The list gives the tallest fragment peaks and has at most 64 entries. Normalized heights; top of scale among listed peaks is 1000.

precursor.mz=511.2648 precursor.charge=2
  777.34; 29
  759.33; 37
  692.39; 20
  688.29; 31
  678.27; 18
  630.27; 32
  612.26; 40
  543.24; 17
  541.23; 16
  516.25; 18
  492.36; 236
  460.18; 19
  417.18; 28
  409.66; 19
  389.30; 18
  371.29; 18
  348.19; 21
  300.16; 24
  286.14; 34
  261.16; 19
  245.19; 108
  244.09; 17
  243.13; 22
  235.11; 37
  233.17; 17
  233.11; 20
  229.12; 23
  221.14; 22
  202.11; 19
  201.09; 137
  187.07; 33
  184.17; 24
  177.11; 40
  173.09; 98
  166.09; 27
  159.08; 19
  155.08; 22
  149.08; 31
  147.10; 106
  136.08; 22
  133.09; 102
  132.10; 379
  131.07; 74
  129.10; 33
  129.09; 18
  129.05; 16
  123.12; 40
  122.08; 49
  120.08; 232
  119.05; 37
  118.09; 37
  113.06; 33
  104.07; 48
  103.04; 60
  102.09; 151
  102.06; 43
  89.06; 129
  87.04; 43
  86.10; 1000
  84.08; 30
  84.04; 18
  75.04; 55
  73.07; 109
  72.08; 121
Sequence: AEVDGASFLL, probability 99%
Chemical formula: C46H72N10O16; Explained intensity: 56%; Source protein: Protection of telomeres protein 1 (POT1, Q9NUX5); Taxon: Homo sapiens; Measured neutral mass: 1020.515 Da
Ion assignments: 132.10 [y1]; 245.19 [y2]; 201.09 [b2]; 300.16 [b3]; 543.24 [b6]; 630.27 [b7]; 777.34 [b8]; 612.26 [b7-H2O]; 759.33 [b8-H2O]; 173.09 [a2]; 159.08 [internal AS]; 229.12 [internal EV]; 235.11 [internal SF]; 244.09 [internal DGA]; 261.16 [internal FL]; 348.19 [internal SFL]; 72.08 [imm. V]; 84.04 [imm. E-H2O]; 86.10 [imm. L/I]; 102.06 [imm. E]; 120.08 [imm. F]

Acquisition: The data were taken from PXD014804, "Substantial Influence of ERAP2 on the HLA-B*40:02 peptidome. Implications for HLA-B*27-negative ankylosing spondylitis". Sample origin: Homo sapiens. Recorded for this sample: strain: HMy2.C1R transfected with HLA-B*40:02; material: B lymphoblastoid cells; extract: HLA class I-bound peptides (W6/32 immunoaffinity, acid elution). Data were acquired on peptides that had not been treated with a protease. Acquired on Q Exactive with HCD.